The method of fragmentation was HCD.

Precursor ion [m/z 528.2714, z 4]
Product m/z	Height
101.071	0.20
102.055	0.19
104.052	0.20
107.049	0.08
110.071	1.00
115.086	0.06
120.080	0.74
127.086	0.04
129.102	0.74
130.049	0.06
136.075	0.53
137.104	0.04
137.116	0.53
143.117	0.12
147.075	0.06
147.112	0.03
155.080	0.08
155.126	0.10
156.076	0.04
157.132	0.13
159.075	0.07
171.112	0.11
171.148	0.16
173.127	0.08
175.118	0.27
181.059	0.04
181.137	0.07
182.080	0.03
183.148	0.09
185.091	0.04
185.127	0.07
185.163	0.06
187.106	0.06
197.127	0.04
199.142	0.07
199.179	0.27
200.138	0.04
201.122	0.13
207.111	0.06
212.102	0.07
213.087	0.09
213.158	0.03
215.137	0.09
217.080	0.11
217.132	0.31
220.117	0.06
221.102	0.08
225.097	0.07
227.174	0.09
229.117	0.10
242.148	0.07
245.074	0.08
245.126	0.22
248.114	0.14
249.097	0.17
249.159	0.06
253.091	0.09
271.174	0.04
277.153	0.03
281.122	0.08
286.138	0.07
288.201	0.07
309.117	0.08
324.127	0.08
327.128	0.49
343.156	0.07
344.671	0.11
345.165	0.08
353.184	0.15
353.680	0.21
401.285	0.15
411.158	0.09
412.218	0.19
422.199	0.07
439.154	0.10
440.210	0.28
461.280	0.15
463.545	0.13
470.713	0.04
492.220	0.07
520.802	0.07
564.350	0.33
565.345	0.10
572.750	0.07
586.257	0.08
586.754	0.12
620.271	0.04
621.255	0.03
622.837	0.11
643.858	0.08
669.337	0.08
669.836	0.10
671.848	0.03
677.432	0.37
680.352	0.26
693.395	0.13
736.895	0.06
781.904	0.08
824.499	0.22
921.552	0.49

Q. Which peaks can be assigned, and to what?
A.
* 110.07 = imm(H)
* 120.08 = imm(F)
* 136.08 = imm(Y)
* 921.55 = y7
* 677.43 = y5
* 564.35 = y4
* 175.12 = y1
* 680.35 = y11++
* 824.50 = y6
* 101.07 = a1
* 102.06 = imm(E)
* 249.10 = b2-NH3
* 401.29 = y3
* 461.28 = y7++
* 248.11 = b2-H2O
* 586.75 = b10-NH3++
* 622.84 = y10++
* 439.15 = internal-N[+0.9840]ADH
* 324.13 = internal-ADH
* 586.26 = b10-H2O++
* 492.22 = b4-NH3
* 288.20 = y2
* 736.90 = y12++
* 271.17 = y2-NH3
* 620.27 = b5-H2O
* 621.26 = b5-NH3

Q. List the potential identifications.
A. QHKDELN[+0.9840]ADHPFIYIIR, 99%

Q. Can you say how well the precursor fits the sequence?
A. The theoretical m/z is 528.2734, which gives an error of -3.7 ppm.

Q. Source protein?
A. Serpin B5 (SERPINB5, P36952), residues 343 to 359.

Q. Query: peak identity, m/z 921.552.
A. Identity of m/z 921.552: y7 - the last 7 residues (PFIYIIR), charge 1+.

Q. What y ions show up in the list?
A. y1, y2, y3, y4, y5, y6, y7, y10, y11 and y12.